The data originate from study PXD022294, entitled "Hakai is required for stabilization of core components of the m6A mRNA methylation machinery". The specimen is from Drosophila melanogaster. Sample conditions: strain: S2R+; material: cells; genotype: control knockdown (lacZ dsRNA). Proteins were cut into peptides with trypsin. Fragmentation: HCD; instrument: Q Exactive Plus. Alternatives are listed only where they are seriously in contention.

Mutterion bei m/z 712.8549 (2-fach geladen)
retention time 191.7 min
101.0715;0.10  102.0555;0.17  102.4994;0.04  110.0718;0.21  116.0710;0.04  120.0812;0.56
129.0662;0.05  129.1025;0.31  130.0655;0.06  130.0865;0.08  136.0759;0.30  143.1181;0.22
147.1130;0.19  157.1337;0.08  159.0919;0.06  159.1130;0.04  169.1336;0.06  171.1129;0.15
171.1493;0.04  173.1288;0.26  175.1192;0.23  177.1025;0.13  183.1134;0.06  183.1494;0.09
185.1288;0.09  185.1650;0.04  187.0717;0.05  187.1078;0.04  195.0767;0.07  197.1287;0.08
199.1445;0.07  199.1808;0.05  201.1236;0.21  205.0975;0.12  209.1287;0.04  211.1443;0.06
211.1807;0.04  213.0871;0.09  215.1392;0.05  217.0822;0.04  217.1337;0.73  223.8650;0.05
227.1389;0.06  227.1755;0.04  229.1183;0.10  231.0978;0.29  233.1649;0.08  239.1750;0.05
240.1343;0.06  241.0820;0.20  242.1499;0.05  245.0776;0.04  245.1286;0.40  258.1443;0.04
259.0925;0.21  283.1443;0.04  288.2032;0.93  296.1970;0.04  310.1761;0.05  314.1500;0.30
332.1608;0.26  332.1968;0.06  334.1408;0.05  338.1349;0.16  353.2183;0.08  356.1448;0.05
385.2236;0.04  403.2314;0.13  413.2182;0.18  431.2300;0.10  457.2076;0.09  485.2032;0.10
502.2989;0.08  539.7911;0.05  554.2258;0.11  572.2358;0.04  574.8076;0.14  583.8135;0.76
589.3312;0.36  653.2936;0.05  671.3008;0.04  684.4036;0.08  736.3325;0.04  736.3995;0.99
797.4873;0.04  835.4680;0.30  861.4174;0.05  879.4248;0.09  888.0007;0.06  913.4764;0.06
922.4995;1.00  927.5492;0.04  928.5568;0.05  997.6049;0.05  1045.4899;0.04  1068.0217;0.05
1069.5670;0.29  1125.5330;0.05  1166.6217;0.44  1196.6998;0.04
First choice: EEPFSVFSVDIR
ID confidence: 0.99
Chemical formula: C65H97N15O21 | Calculated mass: 1423.6983 Da | Precursor mass error: -2.2 ppm | Share of listed intensity explained: 64% | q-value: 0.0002 | Source protein: Probable ubiquitin carboxyl-terminal hydrolase FAF (faf, P55824) | Residues: 1849-1860 | Taxon: Drosophila melanogaster | Observed mass: 1423.695 Da | Order taken from the database: none
Peak annotations: 175.1192 = y1; 288.2032 = y2; 403.2314 = y3; 502.2989 = y4; 589.3312 = y5; 736.3995 = y6; 835.4680 = y7; 922.4995 = y8; 1069.5670 = y9; 1166.6217 = y10; 583.8135 = y10^2; 259.0925 = b2; 356.1448 = b3; 385.2236 = y3-18; 574.8076 = y10-18^2; 241.0820 = b2-18; 338.1349 = b3-18; 485.2032 = b4-18; 572.2358 = b5-18; 671.3008 = b6-18; 102.0555 = a1; 231.0978 = a2; 159.1130 = SV-28 internal; 187.1078 = SV internal; 201.1236 = DI-28 internal; 217.1337 = PF-28 internal; 229.1183 = DI internal; 245.1286 = PF internal; 314.1500 = PFS-18 internal; 332.1608 = PFS internal; 431.2300 = PFSV internal; 120.0812 = imm. F